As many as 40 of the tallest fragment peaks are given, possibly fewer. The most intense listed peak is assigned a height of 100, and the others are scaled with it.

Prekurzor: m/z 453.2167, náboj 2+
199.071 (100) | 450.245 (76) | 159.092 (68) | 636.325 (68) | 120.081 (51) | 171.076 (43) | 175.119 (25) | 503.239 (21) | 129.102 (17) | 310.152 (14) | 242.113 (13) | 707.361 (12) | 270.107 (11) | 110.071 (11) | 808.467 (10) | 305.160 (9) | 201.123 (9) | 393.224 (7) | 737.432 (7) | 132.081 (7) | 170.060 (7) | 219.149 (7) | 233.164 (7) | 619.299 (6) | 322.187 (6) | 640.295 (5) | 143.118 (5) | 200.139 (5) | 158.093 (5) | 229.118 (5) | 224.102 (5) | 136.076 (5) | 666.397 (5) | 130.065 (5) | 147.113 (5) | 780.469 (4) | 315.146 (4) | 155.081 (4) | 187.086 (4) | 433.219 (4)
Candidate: [Delta:H(2)C(2)]-DGAWGAFR - 0.85; alternatively none of these - 0.15
PTMs: an acetaldehyde adduct on the N-terminus; Theoretical neutral mass: 904.4192 Da; Cleavages seen: 6 of 7; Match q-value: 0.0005; Protein's organism: Homo sapiens
Peak identities:
120.08: imm(F)
158.09: y1-NH3+
159.09: imm(W)
171.08: a2+
175.12: y1+
199.07: b2+
242.11: a3+
270.11: b3+
305.16: y2-NH3+
310.15: y5-NH3++
315.15: internal GAW
322.19: y2+
393.22: y3+
433.22: y4-NH3+
450.25: y4+
619.30: y5-NH3+
636.33: y5+
707.36: y6+

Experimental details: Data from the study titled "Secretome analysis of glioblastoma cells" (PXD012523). The biological source of the sample is Homo sapiens. Sample details: strain: LN308 glioblastoma cell line; material: conditioned medium (secretome); medium: serum-free DMEM; extract: ethanol-precipitated proteins, tryptic digest. Proteins were subjected to digestion with trypsin. Acquired on Q Exactive with HCD.